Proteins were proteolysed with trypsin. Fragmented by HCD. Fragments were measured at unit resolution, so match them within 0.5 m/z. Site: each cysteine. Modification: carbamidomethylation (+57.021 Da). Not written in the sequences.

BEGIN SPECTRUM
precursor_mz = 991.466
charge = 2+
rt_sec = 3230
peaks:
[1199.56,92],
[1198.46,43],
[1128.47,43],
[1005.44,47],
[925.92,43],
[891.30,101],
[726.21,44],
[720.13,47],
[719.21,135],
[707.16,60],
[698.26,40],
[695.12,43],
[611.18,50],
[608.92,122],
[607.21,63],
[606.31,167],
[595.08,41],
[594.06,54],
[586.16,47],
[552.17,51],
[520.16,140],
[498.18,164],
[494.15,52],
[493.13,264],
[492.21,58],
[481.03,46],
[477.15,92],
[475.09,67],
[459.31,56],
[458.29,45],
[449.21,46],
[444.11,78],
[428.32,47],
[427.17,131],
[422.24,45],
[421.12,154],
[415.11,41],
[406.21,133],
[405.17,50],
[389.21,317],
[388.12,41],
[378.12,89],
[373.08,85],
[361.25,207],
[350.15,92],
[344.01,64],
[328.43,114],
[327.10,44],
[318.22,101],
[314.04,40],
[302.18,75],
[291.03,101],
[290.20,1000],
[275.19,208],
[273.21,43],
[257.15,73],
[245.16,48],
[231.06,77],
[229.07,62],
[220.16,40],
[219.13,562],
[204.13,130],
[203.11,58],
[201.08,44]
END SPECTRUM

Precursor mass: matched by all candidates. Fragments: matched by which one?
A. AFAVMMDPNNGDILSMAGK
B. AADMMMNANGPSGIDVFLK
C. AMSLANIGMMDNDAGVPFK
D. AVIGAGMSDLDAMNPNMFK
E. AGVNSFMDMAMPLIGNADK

A, which is AFAVMMDPNNGDILSMAGK. Matched b and y fragment ions: 13 for A, 3 for B, 3 for C, 0 for D and 1 for E.

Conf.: 0.99
Fragment annotation:
b2-H2O: 201.08
y2: 204.13
b2: 219.13
y3-H2O: 257.15
y3: 275.19
b3: 290.20
a4: 361.25
y4-H2O: 388.12
b4: 389.21
y4: 406.21
a5: 492.21
y5: 493.13
y5 M+1: 494.15
b5: 520.16
y6: 606.31
y6 M+1: 607.21
y12^2: 608.92
y7: 719.21
y7 M+1: 720.13
y10: 1005.44
y12-NH3: 1199.56